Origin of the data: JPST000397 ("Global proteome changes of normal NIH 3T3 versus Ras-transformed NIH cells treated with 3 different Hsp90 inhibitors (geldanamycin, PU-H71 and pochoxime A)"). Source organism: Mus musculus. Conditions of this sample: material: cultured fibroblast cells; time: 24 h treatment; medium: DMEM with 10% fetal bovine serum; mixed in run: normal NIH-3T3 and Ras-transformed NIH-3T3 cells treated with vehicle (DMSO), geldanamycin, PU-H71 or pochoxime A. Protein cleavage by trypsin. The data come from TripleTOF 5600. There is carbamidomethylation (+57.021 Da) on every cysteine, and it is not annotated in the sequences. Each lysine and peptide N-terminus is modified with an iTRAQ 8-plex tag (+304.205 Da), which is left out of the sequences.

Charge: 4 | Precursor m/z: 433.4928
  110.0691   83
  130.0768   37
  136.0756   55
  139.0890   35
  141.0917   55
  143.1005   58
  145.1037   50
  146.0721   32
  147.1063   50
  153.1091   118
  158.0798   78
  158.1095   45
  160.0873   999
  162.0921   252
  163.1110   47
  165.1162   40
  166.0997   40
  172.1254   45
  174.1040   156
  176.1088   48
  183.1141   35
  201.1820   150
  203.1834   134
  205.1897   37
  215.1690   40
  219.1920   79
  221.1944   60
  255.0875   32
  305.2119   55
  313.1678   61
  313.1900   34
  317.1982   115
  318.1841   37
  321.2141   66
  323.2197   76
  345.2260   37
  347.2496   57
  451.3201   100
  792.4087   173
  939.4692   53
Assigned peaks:
- y1 +K, 451.3201
- b4, 792.4087
- b5 +M(ox), 939.4692
- tag ion, 305.2119
Best match: SREDM(ox)IDIK, probability 90%
Formula: C59[13C]14H127N19[15N]2O24S; Calculated monoisotopic mass: 1729.9494 Da; Error: -4.2 ppm; Bonds covered: 3 of 8; Source protein: Ras-related protein Rab-6A (Rab6a, P35279); Residues: 184-192; Organism: Mus musculus